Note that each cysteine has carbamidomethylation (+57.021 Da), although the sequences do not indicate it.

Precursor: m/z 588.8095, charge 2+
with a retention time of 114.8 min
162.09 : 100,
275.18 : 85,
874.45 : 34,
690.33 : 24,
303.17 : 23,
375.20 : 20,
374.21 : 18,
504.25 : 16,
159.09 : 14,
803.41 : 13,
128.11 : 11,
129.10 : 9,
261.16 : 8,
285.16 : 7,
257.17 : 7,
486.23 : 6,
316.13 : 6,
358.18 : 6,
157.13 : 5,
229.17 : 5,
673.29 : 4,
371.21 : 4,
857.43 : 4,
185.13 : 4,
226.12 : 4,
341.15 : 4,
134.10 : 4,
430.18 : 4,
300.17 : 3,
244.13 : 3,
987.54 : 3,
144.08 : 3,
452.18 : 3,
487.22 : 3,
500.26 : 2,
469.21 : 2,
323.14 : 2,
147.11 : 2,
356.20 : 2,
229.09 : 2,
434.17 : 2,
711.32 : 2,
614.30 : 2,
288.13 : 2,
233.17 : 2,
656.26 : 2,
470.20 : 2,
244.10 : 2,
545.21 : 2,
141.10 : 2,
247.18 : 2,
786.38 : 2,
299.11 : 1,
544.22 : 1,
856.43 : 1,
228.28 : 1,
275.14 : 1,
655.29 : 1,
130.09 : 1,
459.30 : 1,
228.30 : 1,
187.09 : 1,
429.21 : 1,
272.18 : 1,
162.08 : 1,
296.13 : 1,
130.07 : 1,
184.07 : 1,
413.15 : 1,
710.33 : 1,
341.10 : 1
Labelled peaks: 129.10 (y1-H2O) | 130.09 (y1-NH3) | 147.11 (y1) | 157.13 (int(IA-CO)) | 159.09 (immonium W) | 162.09 (a1) | 185.13 (int(IA)) | 229.09 (int(NN)) | 244.10 (int(EN)) | 244.13 (y2-NH3) | 261.16 (y2) | 272.18 (int(LW-CO)) | 275.18 (a2) | 285.16 (b2-H2O) | 300.17 (int(LW)) | 303.17 (b2) | 316.13 (int(WE)) | 356.20 (b3-H2O) | 358.18 (y3-NH3) | 371.21 (int(ALW)) | 374.21 (b3) | 375.20 (y3) | 429.21 (y7-NH3++) | 430.18 (int(WEN)) | 486.23 (y4-H2O) | 487.22 (y4-NH3) | 500.26 (int(ALWE)) | 504.25 (y4) | 544.22 (int(WENN)) | 673.29 (y5-NH3) | 690.33 (y5) | 786.38 (y6-NH3) | 803.41 (y6) | 856.43 (y7-H2O) | 857.43 (y7-NH3) | 874.45 (y7) | 987.54 (y8)
Best candidate: [+42.0106]-FIALWENNK, 0.85
Chemical formula: C56H81N13O15; Calculated mass: 1175.5975 Da; Precursor mass error: +5.9 ppm; Bond coverage: 8 of 8; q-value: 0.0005; Precursor neutral mass: 1175.604 Da; Order taken from the database: none

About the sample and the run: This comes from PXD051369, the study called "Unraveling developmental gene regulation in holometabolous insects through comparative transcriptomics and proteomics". Sample: Bombyx mori. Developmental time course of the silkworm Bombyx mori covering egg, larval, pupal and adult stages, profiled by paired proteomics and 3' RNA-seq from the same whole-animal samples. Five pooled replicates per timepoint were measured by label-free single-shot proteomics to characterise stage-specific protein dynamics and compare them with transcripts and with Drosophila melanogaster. The sample: material: whole animal; time: egg, freshly laid (white); stage: egg. enzyme=trypsin. Acquired on Orbitrap Exploris 480 with HCD.